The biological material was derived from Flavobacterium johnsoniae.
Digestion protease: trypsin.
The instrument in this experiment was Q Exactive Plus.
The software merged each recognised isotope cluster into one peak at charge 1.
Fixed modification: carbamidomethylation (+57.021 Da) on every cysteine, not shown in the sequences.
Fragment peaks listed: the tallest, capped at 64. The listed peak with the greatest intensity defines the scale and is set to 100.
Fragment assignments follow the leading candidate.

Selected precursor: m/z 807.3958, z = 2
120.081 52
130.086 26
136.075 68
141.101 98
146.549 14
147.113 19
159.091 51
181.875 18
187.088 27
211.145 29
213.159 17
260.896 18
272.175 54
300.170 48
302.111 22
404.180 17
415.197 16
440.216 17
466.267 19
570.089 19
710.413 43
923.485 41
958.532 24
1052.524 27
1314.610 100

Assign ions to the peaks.
y1 at 147.113, y4 at 466.267, y8 at 923.485, y9 at 1052.524, y11 at 1314.610, b2 at 300.170, b3 at 415.197, y1-17 at 130.086, a2 at 272.175, internal WD at 302.111, imm. F at 120.081, imm. W at 159.091

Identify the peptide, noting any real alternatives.
1. IWDFETQDLTFAK, very high

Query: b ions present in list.
b2 and b3.

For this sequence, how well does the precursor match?
Expected m/z 807.3959; deviation -0.2 ppm.